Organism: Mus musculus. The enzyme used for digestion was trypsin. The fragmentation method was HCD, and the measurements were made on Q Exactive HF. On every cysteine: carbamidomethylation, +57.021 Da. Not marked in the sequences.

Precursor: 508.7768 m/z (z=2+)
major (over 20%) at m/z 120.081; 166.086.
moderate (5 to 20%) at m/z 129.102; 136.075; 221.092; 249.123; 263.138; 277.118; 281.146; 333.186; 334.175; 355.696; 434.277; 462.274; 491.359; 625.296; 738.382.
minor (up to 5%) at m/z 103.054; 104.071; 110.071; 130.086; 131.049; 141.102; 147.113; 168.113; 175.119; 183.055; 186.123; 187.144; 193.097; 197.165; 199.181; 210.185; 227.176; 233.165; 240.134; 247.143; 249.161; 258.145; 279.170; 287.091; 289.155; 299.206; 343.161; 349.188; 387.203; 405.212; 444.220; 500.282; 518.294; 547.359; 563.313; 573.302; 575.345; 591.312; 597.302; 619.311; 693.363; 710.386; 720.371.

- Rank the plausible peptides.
  FEKGYLIF (0.95)

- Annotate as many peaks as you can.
  - immonium F, 120.081
- immonium Y, 136.075
- y_1, 166.086
- int. KG, 186.123
- int. GY-CO, 193.097
- int. LI-CO, 199.181
- int. GY, 221.092
- int. LI, 227.176
- int. EK-H2O, 240.134
- a_2, 249.123
- int. EK, 258.145
- b_2, 277.118
- y_2, 279.170
- int. GYL, 334.175
- int. KGY, 349.188
- b_3-H2O, 387.203
- b_3, 405.212
- b_4-H2O, 444.220
- a_5, 597.302
- b_5, 625.296
- a_6, 710.386
- b_6-H2O, 720.371
- b_6, 738.382

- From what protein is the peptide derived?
  NACHT, LRR and PYD domains-containing protein 3 (Nlrp3, Q8R4B8), residues 566 to 573.

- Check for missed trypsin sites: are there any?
  No cut occurred after K3, so the count is 1.

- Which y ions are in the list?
  y1 and y2.